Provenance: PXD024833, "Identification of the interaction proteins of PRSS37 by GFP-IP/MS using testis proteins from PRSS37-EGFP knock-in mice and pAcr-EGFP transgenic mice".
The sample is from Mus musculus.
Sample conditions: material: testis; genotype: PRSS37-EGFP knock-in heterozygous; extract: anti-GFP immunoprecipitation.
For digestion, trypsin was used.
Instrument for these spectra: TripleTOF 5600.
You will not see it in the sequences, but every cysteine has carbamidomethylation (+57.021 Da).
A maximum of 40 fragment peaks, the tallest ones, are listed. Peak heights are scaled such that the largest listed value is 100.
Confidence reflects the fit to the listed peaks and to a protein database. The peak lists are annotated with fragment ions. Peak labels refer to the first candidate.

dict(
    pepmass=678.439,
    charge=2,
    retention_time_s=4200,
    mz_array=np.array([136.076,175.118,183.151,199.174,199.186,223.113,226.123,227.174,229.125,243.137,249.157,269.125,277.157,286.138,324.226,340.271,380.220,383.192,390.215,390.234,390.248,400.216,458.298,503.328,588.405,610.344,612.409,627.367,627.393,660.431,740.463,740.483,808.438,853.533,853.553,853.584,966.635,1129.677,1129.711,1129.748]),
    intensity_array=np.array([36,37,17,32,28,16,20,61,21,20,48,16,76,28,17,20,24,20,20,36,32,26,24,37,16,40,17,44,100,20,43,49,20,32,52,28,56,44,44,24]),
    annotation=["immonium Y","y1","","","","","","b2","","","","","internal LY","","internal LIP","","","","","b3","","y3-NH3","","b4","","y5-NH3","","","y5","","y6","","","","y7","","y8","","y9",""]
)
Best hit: ILYLLIPLLER, confident, 99%
Theoretical neutral mass: 1354.8588 Da
Intensity explained: 49%
Species: Mus musculus
Observed mass: 1354.863 Da
Residues the ladder does not order: P7-E10